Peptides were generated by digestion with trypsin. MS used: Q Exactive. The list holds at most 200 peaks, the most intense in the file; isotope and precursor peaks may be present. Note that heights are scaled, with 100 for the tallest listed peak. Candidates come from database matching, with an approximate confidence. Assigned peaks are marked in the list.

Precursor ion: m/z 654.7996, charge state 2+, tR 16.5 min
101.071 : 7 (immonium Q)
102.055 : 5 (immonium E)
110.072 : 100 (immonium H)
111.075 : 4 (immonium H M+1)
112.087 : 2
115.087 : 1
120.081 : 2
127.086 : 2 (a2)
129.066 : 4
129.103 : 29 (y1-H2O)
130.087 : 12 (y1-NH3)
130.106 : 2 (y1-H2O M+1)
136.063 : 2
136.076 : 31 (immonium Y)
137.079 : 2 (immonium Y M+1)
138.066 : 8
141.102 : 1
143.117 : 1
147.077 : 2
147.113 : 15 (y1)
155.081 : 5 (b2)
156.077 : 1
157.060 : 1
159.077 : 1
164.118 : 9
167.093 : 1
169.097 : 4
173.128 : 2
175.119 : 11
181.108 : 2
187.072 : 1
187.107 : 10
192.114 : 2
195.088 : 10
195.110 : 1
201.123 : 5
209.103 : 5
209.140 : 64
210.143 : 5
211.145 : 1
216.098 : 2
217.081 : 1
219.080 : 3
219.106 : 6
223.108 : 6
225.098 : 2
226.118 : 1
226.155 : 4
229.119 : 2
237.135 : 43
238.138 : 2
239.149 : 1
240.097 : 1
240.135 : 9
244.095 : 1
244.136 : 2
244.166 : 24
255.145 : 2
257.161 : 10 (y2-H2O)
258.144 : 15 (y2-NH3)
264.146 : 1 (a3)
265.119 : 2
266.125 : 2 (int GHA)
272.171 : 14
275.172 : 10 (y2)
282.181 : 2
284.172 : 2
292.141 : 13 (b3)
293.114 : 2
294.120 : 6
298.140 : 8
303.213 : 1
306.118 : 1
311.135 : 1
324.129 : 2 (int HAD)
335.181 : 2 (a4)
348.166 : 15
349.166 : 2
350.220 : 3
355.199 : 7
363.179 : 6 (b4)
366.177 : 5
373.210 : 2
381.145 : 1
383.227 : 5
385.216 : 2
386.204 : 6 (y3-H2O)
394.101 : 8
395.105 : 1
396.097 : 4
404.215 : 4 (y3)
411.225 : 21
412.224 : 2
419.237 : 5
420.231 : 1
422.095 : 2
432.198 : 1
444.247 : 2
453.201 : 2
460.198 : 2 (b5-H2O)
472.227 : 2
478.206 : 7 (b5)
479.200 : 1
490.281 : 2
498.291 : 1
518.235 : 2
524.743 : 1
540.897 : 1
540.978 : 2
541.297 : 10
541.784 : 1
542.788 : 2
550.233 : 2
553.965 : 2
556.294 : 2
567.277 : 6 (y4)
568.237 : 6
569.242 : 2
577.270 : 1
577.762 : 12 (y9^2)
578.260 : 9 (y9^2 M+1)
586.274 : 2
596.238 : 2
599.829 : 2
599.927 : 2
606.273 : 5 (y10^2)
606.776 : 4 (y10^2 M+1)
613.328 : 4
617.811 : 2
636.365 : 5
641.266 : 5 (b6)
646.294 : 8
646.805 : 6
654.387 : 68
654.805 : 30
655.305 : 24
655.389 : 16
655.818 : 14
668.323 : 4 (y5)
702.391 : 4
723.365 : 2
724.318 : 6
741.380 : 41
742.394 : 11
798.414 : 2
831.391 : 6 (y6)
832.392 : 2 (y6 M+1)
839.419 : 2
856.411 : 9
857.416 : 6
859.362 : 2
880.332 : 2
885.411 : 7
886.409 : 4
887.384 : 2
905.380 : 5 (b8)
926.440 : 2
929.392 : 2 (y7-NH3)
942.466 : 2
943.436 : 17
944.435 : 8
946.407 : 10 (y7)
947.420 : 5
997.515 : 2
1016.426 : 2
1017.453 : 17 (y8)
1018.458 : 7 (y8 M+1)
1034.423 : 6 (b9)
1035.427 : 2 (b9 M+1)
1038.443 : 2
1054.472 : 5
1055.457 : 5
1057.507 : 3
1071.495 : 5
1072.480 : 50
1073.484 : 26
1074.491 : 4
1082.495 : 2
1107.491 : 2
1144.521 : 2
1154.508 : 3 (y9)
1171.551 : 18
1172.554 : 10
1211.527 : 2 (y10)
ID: PGHADYTYEQK (confidence 0.99)
Formula: C58H81N15O20 | Monoisotopic mass: 1307.5782 Da | Precursor mass error: +4.9 ppm | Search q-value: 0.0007 | Stretches of unproven order: none